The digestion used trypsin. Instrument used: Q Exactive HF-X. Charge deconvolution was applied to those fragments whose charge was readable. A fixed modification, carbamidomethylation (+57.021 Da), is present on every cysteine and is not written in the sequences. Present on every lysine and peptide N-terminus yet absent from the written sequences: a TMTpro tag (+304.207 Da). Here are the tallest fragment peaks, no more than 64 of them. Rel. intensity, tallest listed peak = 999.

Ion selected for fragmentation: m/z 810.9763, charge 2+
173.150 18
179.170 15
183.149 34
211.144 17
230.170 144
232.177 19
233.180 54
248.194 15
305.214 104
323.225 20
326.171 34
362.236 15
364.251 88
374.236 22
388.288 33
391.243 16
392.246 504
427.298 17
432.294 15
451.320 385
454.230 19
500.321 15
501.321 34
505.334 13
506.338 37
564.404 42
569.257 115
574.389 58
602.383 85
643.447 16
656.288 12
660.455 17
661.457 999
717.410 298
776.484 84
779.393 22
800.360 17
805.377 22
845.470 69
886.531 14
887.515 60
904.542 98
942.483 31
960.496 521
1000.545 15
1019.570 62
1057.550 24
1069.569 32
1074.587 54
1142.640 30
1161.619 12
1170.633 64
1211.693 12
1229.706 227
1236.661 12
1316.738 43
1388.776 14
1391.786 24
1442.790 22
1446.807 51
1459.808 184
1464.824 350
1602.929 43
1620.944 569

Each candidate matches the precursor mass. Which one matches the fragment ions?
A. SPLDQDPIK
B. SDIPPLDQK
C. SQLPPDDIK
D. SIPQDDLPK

Answer: A, SPLDQDPIK.

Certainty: 99%
Assigned peaks:
451.32 y1
564.40 y2
661.46 y3
776.48 y4
904.54 y5
1019.57 y6
1229.71 y8
392.25 b1
602.38 b3
717.41 b4
845.47 b5
960.50 b6
1057.55 b7
1170.63 b8
643.45 y3-H2O
886.53 y5-H2O
887.52 y5-NH3
1211.69 y8-H2O
942.48 b6-H2O
364.25 a1
574.39 a3
1142.64 a8
1620.94 prec
183.15 int. PL-CO
211.14 int. PL
326.17 int. PLD
454.23 int. PLDQ
569.26 int. PLDQD
305.21 cleaved tag